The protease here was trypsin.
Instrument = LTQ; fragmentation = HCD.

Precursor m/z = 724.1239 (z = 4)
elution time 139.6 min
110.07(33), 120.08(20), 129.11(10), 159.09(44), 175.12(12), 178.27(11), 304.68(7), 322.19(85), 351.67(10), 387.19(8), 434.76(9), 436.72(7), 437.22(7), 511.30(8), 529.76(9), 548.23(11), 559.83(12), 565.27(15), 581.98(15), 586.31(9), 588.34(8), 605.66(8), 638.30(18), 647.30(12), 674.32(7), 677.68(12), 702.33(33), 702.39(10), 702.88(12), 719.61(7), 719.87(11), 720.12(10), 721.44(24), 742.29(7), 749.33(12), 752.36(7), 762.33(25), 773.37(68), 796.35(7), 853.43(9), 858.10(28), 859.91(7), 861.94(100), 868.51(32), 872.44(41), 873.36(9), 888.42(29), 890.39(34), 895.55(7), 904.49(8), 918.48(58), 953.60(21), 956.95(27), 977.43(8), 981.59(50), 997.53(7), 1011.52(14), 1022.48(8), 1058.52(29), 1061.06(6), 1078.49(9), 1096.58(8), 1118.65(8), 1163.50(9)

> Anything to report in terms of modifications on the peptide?
No.

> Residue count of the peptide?
26 residues.

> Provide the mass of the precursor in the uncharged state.
The calculation (m/z − 1.00728) × 4 returns 2892.466 Da.

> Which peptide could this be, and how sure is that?
1) RVPTGPIFIHGGGNFGDIWVAHQDFR (99%)

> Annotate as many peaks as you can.
861.94 b17++
322.19 y2
773.37 y6
918.48 b18++
981.59 b9
159.09 W immonium
872.44 y7
702.33 y5
110.07 H immonium
868.51 b8
1058.52 y8
888.42 y16++
858.10 b24+++
956.95 y17++
721.44 b7
953.60 a9
120.08 F immonium
638.30 y17+++
565.27 y4
1011.52 b19++
702.88 b14++ isotope
559.83 b10++
175.12 y1
719.87 prec-NH3++++
351.67 y5++
702.39 b14++
720.12 prec-NH3++++ isotope
434.76 b8++
853.43 b17-NH3++
586.31 y9++
529.76 y8++
387.19 y6++
588.34 b11++
511.30 b5
1118.65 b10
1096.58 b21++
304.68 b6++
436.72 y7++
437.22 y3
859.91 y15++
1061.06 b20++

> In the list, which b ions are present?
b5, b6, b7, b8, b9, b10, b11, b14, b17, b18, b19, b20, b21 and b24.

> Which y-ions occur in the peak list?
y1, y2, y3, y4, y5, y6, y7, y8, y9, y15, y16 and y17.